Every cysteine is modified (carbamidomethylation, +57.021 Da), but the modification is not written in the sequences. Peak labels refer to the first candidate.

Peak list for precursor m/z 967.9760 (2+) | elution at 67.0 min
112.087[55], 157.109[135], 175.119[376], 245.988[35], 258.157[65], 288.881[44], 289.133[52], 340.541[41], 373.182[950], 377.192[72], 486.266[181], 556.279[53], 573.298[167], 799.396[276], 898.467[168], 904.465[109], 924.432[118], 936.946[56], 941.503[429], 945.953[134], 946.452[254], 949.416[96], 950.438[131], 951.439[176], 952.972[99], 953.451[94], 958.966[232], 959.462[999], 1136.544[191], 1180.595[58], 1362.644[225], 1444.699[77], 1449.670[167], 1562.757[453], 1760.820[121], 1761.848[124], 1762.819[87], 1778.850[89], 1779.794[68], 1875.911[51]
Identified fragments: 112.087 -> immonium R-17; 157.109 -> y1-18; 175.119 -> y1; 258.157 -> b2; 289.133 -> y2-17; 373.182 -> b3; 377.192 -> y3; 486.266 -> b4; 556.279 -> b5-17; 573.298 -> b5; 799.396 -> b7; 898.467 -> b8; 949.416 -> y8-17; 958.966 -> precursor-18(2+); 959.462 -> precursor-17(2+); 1136.544 -> y10; 1180.595 -> b11; 1362.644 -> y12; 1444.699 -> b13; 1449.670 -> y13; 1562.757 -> y14; 1760.820 -> b16; 1778.850 -> y16
Proposed sequence: RTDLSPEVAPNTYNAMR [0.99]
Chemical formula: C81H131N25O28S
Monoisotopic mass: 1933.9316 Da
Error: +3.0 ppm
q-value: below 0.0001

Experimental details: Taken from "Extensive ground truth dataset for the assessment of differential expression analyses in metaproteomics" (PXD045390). Digestion: trypsin. Fragmentation by HCD; spectra measured on Orbitrap Exploris 480.